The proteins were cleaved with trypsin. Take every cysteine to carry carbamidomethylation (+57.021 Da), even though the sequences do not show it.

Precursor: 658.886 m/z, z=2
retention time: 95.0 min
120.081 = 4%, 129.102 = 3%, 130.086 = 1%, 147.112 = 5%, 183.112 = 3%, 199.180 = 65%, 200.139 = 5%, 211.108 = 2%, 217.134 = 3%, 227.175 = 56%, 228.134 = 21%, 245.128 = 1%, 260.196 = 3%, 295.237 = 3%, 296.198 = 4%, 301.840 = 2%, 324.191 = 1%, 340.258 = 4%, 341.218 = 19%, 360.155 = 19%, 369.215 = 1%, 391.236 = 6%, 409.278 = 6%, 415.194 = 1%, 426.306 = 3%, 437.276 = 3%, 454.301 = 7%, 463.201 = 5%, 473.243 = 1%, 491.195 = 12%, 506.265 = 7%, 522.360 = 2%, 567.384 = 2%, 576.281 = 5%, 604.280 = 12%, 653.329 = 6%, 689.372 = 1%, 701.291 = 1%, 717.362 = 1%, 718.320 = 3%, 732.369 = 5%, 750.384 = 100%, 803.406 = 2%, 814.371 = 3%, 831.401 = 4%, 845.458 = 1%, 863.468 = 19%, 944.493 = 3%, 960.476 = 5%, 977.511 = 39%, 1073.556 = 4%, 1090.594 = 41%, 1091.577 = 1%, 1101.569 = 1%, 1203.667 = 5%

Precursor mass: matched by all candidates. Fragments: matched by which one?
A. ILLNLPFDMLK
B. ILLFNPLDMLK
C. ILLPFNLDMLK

The answer is A. A count of matched b and y ions gives 14 for A, 9 for B and 9 for C.

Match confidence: 99%
What each peak is: {"immonium F": 120.08, "y1-H2O": 129.10, "y1-NH3": 130.09, "y1": 147.11, "a2": 199.18, "internal LN-CO": 200.14, "internal PF-CO": 217.13, "b2": 227.18, "internal LN": 228.13, "internal PF": 245.13, "y2": 260.20, "b3": 340.26, "internal LLN": 341.22, "internal PFD": 360.16, "y3": 391.24, "a4": 426.31, "b4-NH3": 437.28, "b4": 454.30, "internal PFDM": 491.20, "y4": 506.27, "b5": 567.38, "internal PFDML": 604.28, "y5": 653.33, "y6-H2O": 732.37, "y6": 750.38, "y7-H2O": 845.46, "y7": 863.47, "y8-NH3": 960.48, "y8": 977.51, "y9": 1090.59, "y10": 1203.67}